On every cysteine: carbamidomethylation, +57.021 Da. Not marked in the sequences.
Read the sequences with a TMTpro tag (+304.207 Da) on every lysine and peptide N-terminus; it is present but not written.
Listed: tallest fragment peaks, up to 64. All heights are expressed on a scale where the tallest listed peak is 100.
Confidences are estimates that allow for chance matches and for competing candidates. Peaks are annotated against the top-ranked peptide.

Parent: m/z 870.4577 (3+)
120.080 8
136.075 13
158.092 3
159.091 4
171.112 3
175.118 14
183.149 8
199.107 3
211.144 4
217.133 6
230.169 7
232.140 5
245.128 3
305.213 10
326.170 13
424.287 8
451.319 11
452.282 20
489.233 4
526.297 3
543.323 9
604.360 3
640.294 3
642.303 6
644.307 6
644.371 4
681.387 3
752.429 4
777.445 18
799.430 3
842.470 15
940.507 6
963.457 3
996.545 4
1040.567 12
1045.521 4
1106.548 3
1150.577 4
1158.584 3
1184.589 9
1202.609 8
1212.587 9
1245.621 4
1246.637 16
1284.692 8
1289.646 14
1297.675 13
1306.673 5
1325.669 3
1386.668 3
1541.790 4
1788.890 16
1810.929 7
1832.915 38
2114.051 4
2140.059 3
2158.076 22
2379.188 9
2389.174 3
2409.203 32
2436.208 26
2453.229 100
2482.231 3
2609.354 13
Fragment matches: y1 at 175.118, y2 at 232.140, y5 at 543.323, y6 at 644.371, y8 at 842.470, y10 at 1040.567, y12 at 1284.692, y16 at 1810.929, y19 at 2158.076, b1 at 452.282, b4 at 799.430, b7 at 1212.587, b8 at 1325.669, y1-NH3 at 158.092, y5-NH3 at 526.297, y19-H2O at 2140.059, a1 at 424.287, a7 at 1184.589, a8 at 1297.675, parent at 2609.354, immonium F at 120.080, immonium Y at 136.075, intact tag at 305.213
Likeliest peptide: FPLDYYSIPFPTPTTPLTGR with a sodium ion in place of a proton (+21.982 Da) (unlocalised)
Certainty: 0.90
Not ruled out: none found

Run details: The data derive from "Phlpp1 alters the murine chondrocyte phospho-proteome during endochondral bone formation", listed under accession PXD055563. The analysed material came from Mus musculus. Sample conditions: material: chondrocytes; extract: total protein (unenriched); fraction: 09. The enzyme used for digestion was trypsin. MS used: Orbitrap Fusion Lumos.